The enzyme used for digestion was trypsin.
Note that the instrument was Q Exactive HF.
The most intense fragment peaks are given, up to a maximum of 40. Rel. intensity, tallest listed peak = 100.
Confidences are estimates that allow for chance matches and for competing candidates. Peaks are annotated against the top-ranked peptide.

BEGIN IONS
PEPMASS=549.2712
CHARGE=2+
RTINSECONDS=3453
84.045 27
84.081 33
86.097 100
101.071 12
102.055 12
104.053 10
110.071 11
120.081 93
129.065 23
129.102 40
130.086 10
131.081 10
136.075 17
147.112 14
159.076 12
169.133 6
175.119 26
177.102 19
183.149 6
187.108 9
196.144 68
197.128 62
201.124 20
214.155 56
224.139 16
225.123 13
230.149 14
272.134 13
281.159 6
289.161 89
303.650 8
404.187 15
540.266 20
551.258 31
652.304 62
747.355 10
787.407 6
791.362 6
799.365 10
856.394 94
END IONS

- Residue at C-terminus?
  Arginine (R)

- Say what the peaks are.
  m/z 175.119: y1
m/z 289.161: y2
m/z 404.187: y3
m/z 551.258: y4
m/z 652.304: y5
m/z 799.365: y6
m/z 856.394: y7
m/z 272.134: y2-NH3
m/z 224.139: b2-H2O
m/z 225.123: b2-NH3
m/z 281.159: b3-H2O
m/z 791.362: b7-H2O
m/z 101.071: a1
m/z 214.155: a2
m/z 540.266: precursor-H2O^2
m/z 84.045: imm Q-NH3
m/z 86.097: imm L/I
m/z 120.081: imm F

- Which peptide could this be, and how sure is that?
  QIGFTFDNR (0.99)